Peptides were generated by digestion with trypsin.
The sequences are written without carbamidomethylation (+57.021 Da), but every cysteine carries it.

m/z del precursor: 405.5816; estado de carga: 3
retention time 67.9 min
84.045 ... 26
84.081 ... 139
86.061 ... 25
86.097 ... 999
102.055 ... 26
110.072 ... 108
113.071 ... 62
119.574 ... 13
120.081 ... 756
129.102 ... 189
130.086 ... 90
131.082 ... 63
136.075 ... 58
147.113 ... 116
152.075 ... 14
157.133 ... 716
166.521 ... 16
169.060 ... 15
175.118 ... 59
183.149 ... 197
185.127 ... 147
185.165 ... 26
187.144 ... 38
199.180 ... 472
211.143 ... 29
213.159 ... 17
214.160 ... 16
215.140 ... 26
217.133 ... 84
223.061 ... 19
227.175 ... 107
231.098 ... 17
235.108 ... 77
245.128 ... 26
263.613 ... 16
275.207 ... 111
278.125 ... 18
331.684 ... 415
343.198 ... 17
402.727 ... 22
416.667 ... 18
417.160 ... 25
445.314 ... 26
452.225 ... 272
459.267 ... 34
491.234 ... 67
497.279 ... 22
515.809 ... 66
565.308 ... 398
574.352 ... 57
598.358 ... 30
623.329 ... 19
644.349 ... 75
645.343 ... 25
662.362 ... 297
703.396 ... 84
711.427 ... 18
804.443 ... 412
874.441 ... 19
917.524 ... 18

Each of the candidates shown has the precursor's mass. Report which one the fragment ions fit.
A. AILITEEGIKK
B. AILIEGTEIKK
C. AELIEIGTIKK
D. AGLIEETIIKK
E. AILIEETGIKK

A, namely AILITEEGIKK. Matched b and y ions by option: 11 for A, 8 for B, 2 for C, 2 for D and 9 for E.

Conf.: 0.99
Labelled peaks: 147.113 (y1 +K); 275.207 (y2 +K); 445.314 (y4 +GI); 574.352 (y5 +E); 703.396 (y6 +E); 804.443 (y7 +T); 402.727 (y7(2+)); 917.524 (y8 +I); 459.267 (y8(2+)); 515.809 (y9(2+) +L); 185.127 (b2 +AI); 129.102 (y1-H2O); 130.086 (y1-NH3); 343.198 (y6-H2O(2+)); 157.133 (a2); 417.160 (internal TEEG); 84.045 (immonium E-H2O); 84.081 (immonium K-NH3); 86.097 (immonium L/I); 102.055 (immonium E)